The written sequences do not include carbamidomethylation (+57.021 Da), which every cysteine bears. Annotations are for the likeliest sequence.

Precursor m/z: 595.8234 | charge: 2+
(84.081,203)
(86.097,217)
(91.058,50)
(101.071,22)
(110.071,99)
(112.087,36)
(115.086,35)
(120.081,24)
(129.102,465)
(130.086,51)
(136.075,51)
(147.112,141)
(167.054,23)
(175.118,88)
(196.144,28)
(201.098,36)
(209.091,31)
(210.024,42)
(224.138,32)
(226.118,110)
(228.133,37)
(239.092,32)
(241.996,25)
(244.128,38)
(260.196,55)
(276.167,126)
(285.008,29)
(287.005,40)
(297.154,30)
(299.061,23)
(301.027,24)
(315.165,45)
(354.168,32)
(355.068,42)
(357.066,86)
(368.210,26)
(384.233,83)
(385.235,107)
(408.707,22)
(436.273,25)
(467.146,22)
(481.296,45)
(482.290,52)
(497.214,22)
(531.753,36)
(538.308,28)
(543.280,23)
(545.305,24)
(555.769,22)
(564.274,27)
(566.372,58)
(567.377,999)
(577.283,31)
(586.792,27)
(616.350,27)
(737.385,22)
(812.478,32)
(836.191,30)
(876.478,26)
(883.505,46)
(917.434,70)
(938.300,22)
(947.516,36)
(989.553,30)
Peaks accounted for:
  84.081 Imm-K-NH3
  86.097 Imm-L/I
  101.071 Imm-Q
  129.102 y1-H2O
  130.086 y1-NH3
  147.112 y1
  226.118 b2-H2O
  244.128 b2
  260.196 y2
  297.154 b3-H2O
  315.165 b3
  538.308 y9 2+
  812.478 y7-CH4SO
  876.478 y7
  947.516 y8
Putative peptide: DKALM[Oxidation]DQIIK
Certainty: confident
Mods: oxidation on M5 | Chemical formula: C51H91N13O17S | Calculated mass: 1189.6377 Da | Explained intensity: 34% | Protein: Uncharacterized protein (NITMOv2_4476, A0A0K2GIT2)

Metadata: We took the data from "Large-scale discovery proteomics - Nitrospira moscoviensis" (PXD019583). Sample organism: Nitrospira moscoviensis. Sample conditions: run type: fraction series; strain: M-1; genome: NZ_CP011801.1; material: cells; medium: NOB mineral salts medium with nitrite; setting: membrane bioreactor, steady state; extract: soluble protein fraction, high pH reversed-phase fractionated; fraction: high pH fraction 3. Protease used: trypsin. Acquired on Q Exactive.